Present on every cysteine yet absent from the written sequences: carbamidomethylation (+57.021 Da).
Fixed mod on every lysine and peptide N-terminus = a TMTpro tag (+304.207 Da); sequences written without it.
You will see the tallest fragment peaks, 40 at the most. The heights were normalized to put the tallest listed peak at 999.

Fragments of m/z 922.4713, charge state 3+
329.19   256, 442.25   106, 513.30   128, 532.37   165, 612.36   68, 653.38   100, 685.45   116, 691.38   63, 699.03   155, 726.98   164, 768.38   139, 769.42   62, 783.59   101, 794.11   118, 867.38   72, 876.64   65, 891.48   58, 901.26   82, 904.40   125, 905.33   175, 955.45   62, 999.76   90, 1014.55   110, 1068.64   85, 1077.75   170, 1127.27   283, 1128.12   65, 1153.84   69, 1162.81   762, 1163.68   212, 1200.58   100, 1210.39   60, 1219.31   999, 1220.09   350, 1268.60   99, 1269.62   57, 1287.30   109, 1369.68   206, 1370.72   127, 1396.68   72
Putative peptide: SEVASLDDFTPSGEWDIVALPGR
ID confidence: probable
Calculated mass: 2764.3880 Da
Mass error: +1.5 ppm
Matched intensity: 64%
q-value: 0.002
Protein's organism: Homo sapiens
Residues the ladder does not order: S1-A4, S5-L6, D7-F9, P11-I17, P21-R23
Labelled peaks:
1219.31,b20++
1162.81,b19++
1127.27,b18++
329.19,y3
1369.68,b10
1077.75,b17++
699.03,y13++
768.38,b12-H2O++
513.30,y5
1370.72,b10 isotope
685.45,b10++
1287.30,b22-H2O++
442.25,y4
1268.60,b9
1068.64,b17-H2O++
1396.68,y13
1153.84,b19-H2O++
612.36,y6
691.38,b4
891.48,b6
1269.62,b9 isotope

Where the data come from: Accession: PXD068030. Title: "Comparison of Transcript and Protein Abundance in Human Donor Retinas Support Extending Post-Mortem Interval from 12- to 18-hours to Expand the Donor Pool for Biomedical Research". Origin (species): Homo sapiens. Sample details: material: retina (macular punch inferior to fovea); mixed in multiplex: post-mortem interval 12 h and 18 h, 7 donors; fraction: high pH fraction 24% acetonitrile. Enzymatic digestion was performed using trypsin. The mass spectrometer used was Orbitrap Eclipse, with CID as the fragmentation method. The fragment scans are low resolution (about ±0.5 m/z).